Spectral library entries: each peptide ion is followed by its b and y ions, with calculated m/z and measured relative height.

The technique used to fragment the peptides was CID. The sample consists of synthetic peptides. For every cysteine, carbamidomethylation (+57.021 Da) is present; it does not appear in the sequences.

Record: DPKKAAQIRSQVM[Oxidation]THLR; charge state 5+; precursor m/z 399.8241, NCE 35
    157.097,3 (b4(3+))
    171.095,3 (b3(2+))
    175.119,12 (y1)
    176.108,1 (y4(3+))
    204.455,5 (b6(3+))
    213.087,9 (b2)
    213.135,9 (y3(2+))
    225.120,2 (y5(3+))
    247.141,1 (b7(3+))
    258.143,1 (y6(3+))
    263.658,3 (y4(2+))
    270.661,2 (b5(2+))
    288.203,35 (y2)
    300.829,1 (y7(3+))
    306.179,12 (b6(2+))
    341.182,7 (b3)
    370.208,24 (b7(2+))
    419.568,58 (y10(3+))
    425.262,14 (y3)
    426.751,15 (b8(2+))
    441.589,3 (b12(3+))
    450.740,19 (y7(2+))
    462.254,100 (y11(3+))
    469.277,12 (b4)
    485.933,57 (y12(3+))
    490.601,60 (b13(3+))
    494.256,49 (y8(2+))
    509.612,25 (y13(3+))
    526.310,8 (y4)
    540.314,8 (b5)
    548.317,4 (b10(2+))
    552.310,36 (y14(3+))
    569.970,7 (b15(3+))
    572.306,3 (y9(2+))
    595.009,3 (y15(3+))
    607.665,1 (b16(3+))
    611.351,3 (b6)
    627.360,2 (y16(3+))
    661.881,1 (b12(2+))
    673.345,4 (y5)
    692.878,5 (y11(2+))
    728.396,2 (y12(2+))
    739.410,5 (b7)
    763.915,2 (y13(2+))
    772.413,1 (y6)
    852.494,2 (b8)

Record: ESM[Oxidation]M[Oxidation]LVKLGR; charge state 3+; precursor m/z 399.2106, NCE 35
    173.116,1 (y3(2+))
    175.119,2 (y1)
    217.082,1 (b2)
    232.140,31 (y2)
    237.163,100 (y4(2+))
    286.698,39 (y5(2+))
    343.240,52 (y6(2+))
    345.224,21 (y3)
    364.117,1 (b3)
    416.757,63 (y7(2+))
    426.204,1 (b7(2+))
    473.319,2 (y4)
    482.746,1 (b8(2+))
    490.275,10 (y8(2+))
    511.153,2 (b4)
    533.791,5 (y9(2+))
    624.237,1 (b5)
    685.472,1 (y6)
    723.305,1 (b6)

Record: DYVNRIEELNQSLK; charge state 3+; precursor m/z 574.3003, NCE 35
    174.118,1 (y3(2+))
    238.147,1 (y4(2+))
    260.197,1 (y2)
    279.098,19 (b2)
    295.169,2 (y5(2+))
    324.659,1 (b5(2+))
    347.229,3 (y3)
    351.711,3 (y6(2+))
    378.166,6 (b3)
    416.232,2 (y7(2+))
    445.722,12 (b7(2+))
    475.287,5 (y4)
    480.753,2 (y8(2+))
    492.209,1 (b4)
    510.243,7 (b8(2+))
    537.295,3 (y9(2+))
    566.785,1 (b9(2+))
    589.330,20 (y5)
    615.346,5 (y10(2+))
    623.807,3 (b10(2+))
    648.310,4 (b5)
    672.367,34 (y11(2+))
    687.836,5 (b11(2+))
    702.414,9 (y6)
    721.902,100 (y12(2+))
    731.352,5 (b12(2+))
    761.394,4 (b6)
    787.894,5 (b13(2+))
    803.433,1 (y13(2+))
    831.457,13 (y7)
    890.437,4 (b7)
    960.500,7 (y8)
    1019.479,5 (b8)
    1073.584,1 (y9)
    1132.563,1 (b9)
    1229.685,1 (y10)
    1246.606,1 (b10)
    1461.697,1 (b12)

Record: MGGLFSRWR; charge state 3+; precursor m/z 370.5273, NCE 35
    175.119,1 (y1)
    181.103,1 (y2(2+))
    189.069,1 (b2)
    246.091,1 (b3)
    259.153,1 (y3(2+))
    302.669,1 (y4(2+))
    359.175,1 (b4)
    361.198,1 (y2)
    375.192,1 (b7(2+))
    376.204,1 (y5(2+))
    432.746,1 (y6(2+))
    461.256,12 (y7(2+))
    489.767,100 (y8(2+))
    506.243,1 (b5)
    517.299,2 (y3)
    593.275,1 (b6)
    604.331,1 (y4)
    749.376,1 (b7)

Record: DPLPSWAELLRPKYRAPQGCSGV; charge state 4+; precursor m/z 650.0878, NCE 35
    213.087,2 (b2)
    262.140,1 (y3)
    326.171,19 (b3)
    408.205,1 (y11(3+))
    422.170,1 (y4)
    423.224,1 (b4)
    440.556,1 (y12(3+))
    466.224,1 (y9(2+))
    479.192,1 (y5)
    492.589,1 (y13(3+))
    501.949,1 (b13(3+))
    510.256,1 (b5)
    530.284,1 (y14(3+))
    547.756,1 (y10(2+))
    556.303,1 (b14(3+))
    567.979,2 (y15(3+))
    607.250,2 (y6)
    608.337,1 (b15(3+))
    610.993,1 (y16(3+))
    611.803,1 (y11(2+))
    632.016,1 (b16(3+))
    634.672,2 (y17(3+))
    639.846,1 (b11(2+))
    660.330,1 (y12(2+))
    664.367,1 (b17(3+))
    696.698,2 (y18(3+))
    704.303,1 (y7)
    707.053,2 (b18(3+))
    725.709,5 (y19(3+))
    726.060,5 (b19(3+))
    738.380,5 (y13(2+))
    752.420,8 (b13(2+))
    767.372,1 (b7)
    775.340,1 (y8)
    794.922,1 (y14(2+))
    828.106,100 (y22(3+))
    833.951,3 (b14(2+))
    851.464,1 (y15(2+))
    896.415,1 (b8)
    912.002,1 (b15(2+))
    915.986,2 (y16(2+))
    931.441,1 (y9)
    947.520,1 (b16(2+))
    951.504,1 (y17(2+))
    996.047,1 (b17(2+))
    1009.499,1 (b9)
    1044.544,1 (y18(2+))
    1088.060,1 (y19(2+))
    1094.505,1 (y10)
    1122.583,1 (b10)
    1136.586,1 (y20(2+))
    1168.602,1 (b20(2+))
    1222.600,1 (y11)
    1278.684,1 (b11)
    1319.652,1 (y12)

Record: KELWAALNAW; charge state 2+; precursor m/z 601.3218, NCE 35
    205.097,36 (y1)
    258.145,4 (b2)
    276.134,19 (y2)
    371.229,16 (b3)
    390.177,26 (y3)
    406.737,1 (b7(2+))
    463.758,3 (b8(2+))
    499.277,36 (b9(2+))
    503.261,35 (y4)
    557.308,44 (b4)
    574.298,28 (y5)
    628.345,42 (b5)
    645.336,25 (y6)
    699.382,49 (b6)
    812.466,61 (b7)
    831.415,16 (y7)
    926.509,27 (b8)
    944.499,4 (y8)
    997.547,100 (b9)
    1073.542,1 (y9)

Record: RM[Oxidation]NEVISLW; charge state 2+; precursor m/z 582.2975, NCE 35
    205.097,40 (y1)
    274.118,1 (b4(2+))
    304.144,1 (b2)
    318.181,14 (y2)
    380.195,2 (b6(2+))
    405.213,23 (y3)
    418.187,1 (b3)
    423.711,9 (b7(2+))
    480.253,48 (b8(2+))
    518.297,15 (y4)
    547.229,5 (b4)
    617.366,2 (y5)
    646.298,19 (b5)
    746.408,1 (y6)
    759.382,59 (b6)
    846.414,24 (b7)
    860.451,1 (y7)
    959.498,100 (b8)

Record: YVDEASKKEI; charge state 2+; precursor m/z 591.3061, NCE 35
    261.145,3 (y2)
    263.139,29 (b2)
    302.687,1 (y5(2+))
    338.205,2 (y6(2+))
    378.166,24 (b3)
    389.239,12 (y3)
    397.190,1 (b7(2+))
    402.727,8 (y7(2+))
    460.240,71 (y8(2+))
    507.209,7 (b4)
    509.774,26 (y9(2+))
    525.759,100 (b9(2+))
    578.246,7 (b5)
    604.366,18 (y5)
    665.278,4 (b6)
    675.404,26 (y6)
    793.373,7 (b7)
    804.446,27 (y7)
    919.473,80 (y8)
    921.468,31 (b8)
    1018.542,2 (y9)
    1050.510,3 (b9)

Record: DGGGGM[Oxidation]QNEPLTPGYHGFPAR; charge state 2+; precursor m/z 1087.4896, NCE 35
    343.209,3 (y3)
    344.120,1 (b5)
    490.277,2 (y4)
    491.155,1 (b6)
    547.299,9 (y5)
    608.317,1 (y11(2+))
    619.214,2 (b7)
    656.844,1 (y12(2+))
    684.358,10 (y6)
    721.365,1 (y13(2+))
    733.257,1 (b8)
    778.386,3 (y14(2+))
    814.344,1 (b16(2+))
    842.416,1 (y15(2+))
    847.421,3 (y7)
    862.300,12 (b9)
    904.442,4 (y8)
    915.933,1 (y16(2+))
    916.389,1 (b18(2+))
    944.444,2 (y17(2+))
    959.352,1 (b10)
    972.955,4 (y18(2+))
    1000.434,2 (b20(2+))
    1001.465,100 (y19(2+))
    1001.495,100 (y9)
    1029.976,67 (y20(2+))
    1072.436,4 (b11)
    1102.543,20 (y10)
    1173.484,14 (b12)
    1215.627,2 (y11)
    1270.537,1 (b13)
    1312.680,50 (y12)
    1327.558,1 (b14)
    1441.722,6 (y13)
    1490.622,2 (b15)
    1555.765,4 (y14)
    1627.681,4 (b16)
    1683.824,1 (y15)
    1684.702,2 (b17)
    1831.770,5 (b18)
    1887.881,1 (y17)
    1928.823,1 (b19)
    1999.860,1 (b20)

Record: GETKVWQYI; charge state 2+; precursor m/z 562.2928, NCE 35
    187.071,3 (b2)
    258.145,1 (b5(2+))
    288.119,3 (b3)
    295.165,51 (y2)
    351.184,1 (b6(2+))
    415.214,5 (b7(2+))
    416.214,10 (b4)
    418.737,1 (y6(2+))
    423.224,19 (y3)
    469.261,5 (y7(2+))
    496.745,100 (b8(2+))
    515.282,29 (b5)
    609.303,25 (y4)
    701.362,32 (b6)
    708.372,9 (y5)
    829.420,72 (b7)
    836.466,4 (y6)
    937.514,16 (y7)
    992.484,37 (b8)

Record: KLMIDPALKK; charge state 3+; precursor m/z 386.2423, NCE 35
    121.597,1 (b2(2+))
    138.108,1 (y2(2+))
    147.113,2 (y1)
    187.117,1 (b3(2+))
    194.650,1 (y3(2+))
    230.168,1 (y4(2+))
    242.186,4 (b2)
    275.208,1 (y2)
    278.694,100 (y5(2+))
    301.173,1 (b5(2+))
    336.208,2 (y6(2+))
    349.699,3 (b6(2+))
    373.227,3 (b3)
    388.292,1 (y3)
    392.750,1 (y7(2+))
    458.270,6 (y8(2+))
    459.329,6 (y4)
    486.311,5 (b4)
    505.807,1 (b9(2+))
    514.812,12 (y9(2+))
    556.382,8 (y5)
    601.338,39 (b5)
    671.409,1 (y6)
    698.391,1 (b6)
    769.428,1 (b7)
    784.493,1 (y7)
    882.512,1 (b8)
    915.533,1 (y8)

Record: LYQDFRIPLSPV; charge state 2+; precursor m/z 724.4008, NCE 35
    215.139,21 (y2)
    277.155,3 (b2)
    302.171,19 (y3)
    391.250,1 (y7(2+))
    405.213,3 (b3)
    412.208,1 (b6(2+))
    415.255,1 (y4)
    468.751,1 (b7(2+))
    512.308,70 (y5)
    517.277,1 (b8(2+))
    520.240,4 (b4)
    522.298,1 (y9(2+))
    573.819,1 (b9(2+))
    586.327,16 (y10(2+))
    617.335,18 (b10(2+))
    625.392,25 (y6)
    665.861,9 (b11(2+))
    667.309,6 (b5)
    667.859,6 (y11(2+))
    781.493,10 (y7)
    823.410,28 (b6)
    928.561,7 (y8)
    936.494,100 (b7)
    1033.547,1 (b8)
    1043.588,10 (y9)
    1146.631,26 (b9)
    1171.647,6 (y10)
    1233.663,75 (b10)
    1330.715,1 (b11)
    1334.710,1 (y11)